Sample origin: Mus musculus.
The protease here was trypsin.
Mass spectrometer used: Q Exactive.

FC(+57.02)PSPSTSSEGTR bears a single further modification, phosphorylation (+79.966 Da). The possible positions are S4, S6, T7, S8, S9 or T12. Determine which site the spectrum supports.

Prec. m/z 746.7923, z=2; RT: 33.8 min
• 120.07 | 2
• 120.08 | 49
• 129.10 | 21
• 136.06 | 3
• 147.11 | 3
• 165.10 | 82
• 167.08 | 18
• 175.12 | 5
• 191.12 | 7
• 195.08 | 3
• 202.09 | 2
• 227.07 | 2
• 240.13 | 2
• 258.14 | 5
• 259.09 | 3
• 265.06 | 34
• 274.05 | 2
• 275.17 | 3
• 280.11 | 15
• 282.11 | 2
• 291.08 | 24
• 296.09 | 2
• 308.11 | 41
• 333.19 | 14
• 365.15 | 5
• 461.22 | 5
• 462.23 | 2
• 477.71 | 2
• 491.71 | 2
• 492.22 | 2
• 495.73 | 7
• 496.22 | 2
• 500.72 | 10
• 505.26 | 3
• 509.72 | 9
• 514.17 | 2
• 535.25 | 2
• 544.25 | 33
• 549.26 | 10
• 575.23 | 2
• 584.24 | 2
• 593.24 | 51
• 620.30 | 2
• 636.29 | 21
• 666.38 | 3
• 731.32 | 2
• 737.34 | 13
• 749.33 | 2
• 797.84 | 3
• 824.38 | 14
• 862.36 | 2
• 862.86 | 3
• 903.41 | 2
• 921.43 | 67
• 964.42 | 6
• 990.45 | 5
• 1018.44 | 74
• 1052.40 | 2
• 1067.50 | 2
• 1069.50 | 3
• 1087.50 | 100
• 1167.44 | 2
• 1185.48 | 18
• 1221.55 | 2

The modification resides on S4; written in full, FC(+57.02)PS(+79.97)PSTSSEGTR. The observation of y9²⁺ at 461.22, y8 at 824.38 and y9 at 921.43 is consistent with S4 and inconsistent with S6. y7 at 737.34, y8 at 824.38 and y9 at 921.43: consistent with S4, not with T7. S4 accounts for y6 at 636.29, y8 at 824.38 and y9 at 921.43, which S8 cannot do.

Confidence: 99%
Fragment assignments:
m/z 175.12: y1 +R
m/z 333.19: y3 +GT
m/z 462.23: y4 +E
m/z 549.26: y5 +S
m/z 636.29: y6 +S
m/z 737.34: y7 +T
m/z 824.38: y8 +S
m/z 921.43: y9 +P
m/z 461.22: y9²⁺
m/z 1185.48: y11 +PS(+79.97)
m/z 593.24: y11²⁺
m/z 308.11: b2 +FC(+57.02)
m/z 903.41: y9-H2O
m/z 990.45: y10-H3PO4
m/z 495.73: y10-H3PO4²⁺
m/z 1087.50: y11-H3PO4
m/z 544.25: y11-H3PO4²⁺
m/z 584.24: y11-H2O²⁺
m/z 280.11: a2
m/z 265.06: int. PS(+79.97)
m/z 120.08: immonium F